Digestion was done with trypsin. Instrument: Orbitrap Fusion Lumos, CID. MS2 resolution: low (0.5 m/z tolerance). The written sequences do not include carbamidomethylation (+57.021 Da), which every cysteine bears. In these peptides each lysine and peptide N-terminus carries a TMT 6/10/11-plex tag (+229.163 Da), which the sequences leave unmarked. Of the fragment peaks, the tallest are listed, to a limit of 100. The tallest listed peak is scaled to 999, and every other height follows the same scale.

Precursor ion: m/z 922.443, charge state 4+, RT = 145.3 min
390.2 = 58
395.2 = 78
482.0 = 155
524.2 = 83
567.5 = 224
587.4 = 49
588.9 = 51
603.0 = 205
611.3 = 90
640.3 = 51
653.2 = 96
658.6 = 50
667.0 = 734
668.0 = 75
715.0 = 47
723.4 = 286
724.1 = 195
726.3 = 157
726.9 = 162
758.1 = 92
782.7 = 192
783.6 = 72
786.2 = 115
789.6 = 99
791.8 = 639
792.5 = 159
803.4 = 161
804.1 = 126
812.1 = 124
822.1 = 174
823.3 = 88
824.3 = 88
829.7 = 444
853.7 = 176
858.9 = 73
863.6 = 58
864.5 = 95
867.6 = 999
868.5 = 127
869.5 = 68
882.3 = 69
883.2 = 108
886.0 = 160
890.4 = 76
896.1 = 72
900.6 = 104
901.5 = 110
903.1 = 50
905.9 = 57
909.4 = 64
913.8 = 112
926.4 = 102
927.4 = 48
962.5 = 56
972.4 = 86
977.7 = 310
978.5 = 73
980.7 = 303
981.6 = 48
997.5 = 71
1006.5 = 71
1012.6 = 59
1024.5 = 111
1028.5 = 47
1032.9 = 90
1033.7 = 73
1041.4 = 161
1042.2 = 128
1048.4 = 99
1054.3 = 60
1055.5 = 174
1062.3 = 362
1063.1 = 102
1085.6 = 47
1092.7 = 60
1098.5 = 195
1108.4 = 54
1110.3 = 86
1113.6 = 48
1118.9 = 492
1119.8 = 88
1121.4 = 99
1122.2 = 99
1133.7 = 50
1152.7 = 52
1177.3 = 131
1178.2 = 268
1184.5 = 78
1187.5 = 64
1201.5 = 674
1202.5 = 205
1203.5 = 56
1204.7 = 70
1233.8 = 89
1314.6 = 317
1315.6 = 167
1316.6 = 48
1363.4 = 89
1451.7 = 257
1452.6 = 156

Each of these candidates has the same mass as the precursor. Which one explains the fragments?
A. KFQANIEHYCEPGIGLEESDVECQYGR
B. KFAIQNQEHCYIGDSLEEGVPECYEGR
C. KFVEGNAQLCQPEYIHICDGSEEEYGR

Best fit: C

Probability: 0.99
Fragment annotation:
395.2,y3
482.0,b4²⁺
524.2,y4
567.5,b6²⁺
587.4,b1
603.0,b7²⁺
653.2,y5
667.0,b8²⁺
723.4,b9²⁺
791.8,b16³⁺
829.7,b17³⁺
864.5,y14²⁺
867.6,b11²⁺
883.2,b18³⁺
926.4,y8
927.4,y8+i
962.5,b4
977.7,y16²⁺
980.7,b13²⁺
1024.5,y9-NH3
1041.4,y9
1055.5,b23³⁺
1062.3,b14²⁺
1098.5,b24³⁺
1118.9,b15²⁺
1121.4,y18²⁺
1133.7,b6
1178.2,y19²⁺ or b16-H2O²⁺
1184.5,y10-NH3
1187.5,b16²⁺
1201.5,y10
1202.5,y10+i
1204.7,b7
1314.6,y11
1315.6,y11+i
1363.4,y23²⁺
1451.7,y12
1452.6,y12+i